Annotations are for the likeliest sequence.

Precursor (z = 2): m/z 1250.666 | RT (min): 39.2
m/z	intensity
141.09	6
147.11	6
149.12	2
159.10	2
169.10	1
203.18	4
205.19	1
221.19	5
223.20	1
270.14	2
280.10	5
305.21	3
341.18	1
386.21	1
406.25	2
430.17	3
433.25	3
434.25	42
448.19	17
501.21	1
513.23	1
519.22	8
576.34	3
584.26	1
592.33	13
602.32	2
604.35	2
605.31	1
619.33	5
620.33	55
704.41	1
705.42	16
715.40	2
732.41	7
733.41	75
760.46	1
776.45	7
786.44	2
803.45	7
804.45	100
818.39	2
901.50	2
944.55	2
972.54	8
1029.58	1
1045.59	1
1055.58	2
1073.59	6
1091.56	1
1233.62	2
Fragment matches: 386.21 y3; 1091.56 y10; 605.31 b4
Matches: {"(+304.21)-GGADSGLK(+304.21)DFESATGIPNR": "weak"}
Observed mass: 2499.317 Da

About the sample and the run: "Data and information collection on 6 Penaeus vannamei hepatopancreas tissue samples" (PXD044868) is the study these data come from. In terms of species, the sample is from Penaeus vannamei. Experimental condition: material: hepatopancreas; treatment: white spot syndrome virus infection; time: 12 h post infection. Digestion was done with trypsin. Data were collected on Q Exactive HF.